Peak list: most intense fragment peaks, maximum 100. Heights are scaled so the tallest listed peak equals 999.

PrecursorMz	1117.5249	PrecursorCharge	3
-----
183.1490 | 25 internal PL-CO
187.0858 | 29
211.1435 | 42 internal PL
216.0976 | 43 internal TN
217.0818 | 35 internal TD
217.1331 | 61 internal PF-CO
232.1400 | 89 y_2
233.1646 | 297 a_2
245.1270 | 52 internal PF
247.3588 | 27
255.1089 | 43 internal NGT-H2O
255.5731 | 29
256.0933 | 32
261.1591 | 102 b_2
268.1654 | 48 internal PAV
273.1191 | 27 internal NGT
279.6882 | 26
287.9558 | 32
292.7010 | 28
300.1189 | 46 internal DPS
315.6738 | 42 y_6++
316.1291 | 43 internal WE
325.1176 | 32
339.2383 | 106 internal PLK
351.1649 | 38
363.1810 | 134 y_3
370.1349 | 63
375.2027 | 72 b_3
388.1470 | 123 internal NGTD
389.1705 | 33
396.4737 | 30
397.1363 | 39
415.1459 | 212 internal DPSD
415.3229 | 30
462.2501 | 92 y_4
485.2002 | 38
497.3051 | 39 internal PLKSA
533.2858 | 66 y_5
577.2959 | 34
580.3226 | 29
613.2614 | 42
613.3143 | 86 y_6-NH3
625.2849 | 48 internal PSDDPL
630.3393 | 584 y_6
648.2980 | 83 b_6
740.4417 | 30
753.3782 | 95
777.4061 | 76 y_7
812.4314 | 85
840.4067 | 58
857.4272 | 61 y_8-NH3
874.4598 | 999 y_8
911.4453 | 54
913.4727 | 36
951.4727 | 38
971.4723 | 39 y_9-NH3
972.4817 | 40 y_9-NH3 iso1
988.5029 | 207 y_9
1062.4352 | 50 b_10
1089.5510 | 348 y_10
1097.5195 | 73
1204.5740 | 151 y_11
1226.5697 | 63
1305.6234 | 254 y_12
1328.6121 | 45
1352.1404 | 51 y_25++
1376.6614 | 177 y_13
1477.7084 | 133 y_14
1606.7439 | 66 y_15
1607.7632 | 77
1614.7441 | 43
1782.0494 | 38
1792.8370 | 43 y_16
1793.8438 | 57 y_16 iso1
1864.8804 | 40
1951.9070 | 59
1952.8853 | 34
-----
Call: FLNGTDPSDDPLKSAWETATDTNPFPAVMGR
Probability correct: 0.99
Competing matches: n/a
Mods: none; Monoisotopic mass: 3349.5561 Da; Bonds covered: 19 of 30; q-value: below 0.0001; Measured neutral mass: 3349.553 Da

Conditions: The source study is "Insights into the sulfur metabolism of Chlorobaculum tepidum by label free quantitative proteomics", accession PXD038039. Sample: Chlorobaculum tepidum TLS. Sample conditions: material: whole cell lysate; time: 40 hours post incubation. The protein sample was treated with trypsin for digestion. Peptide fragmentation: HCD.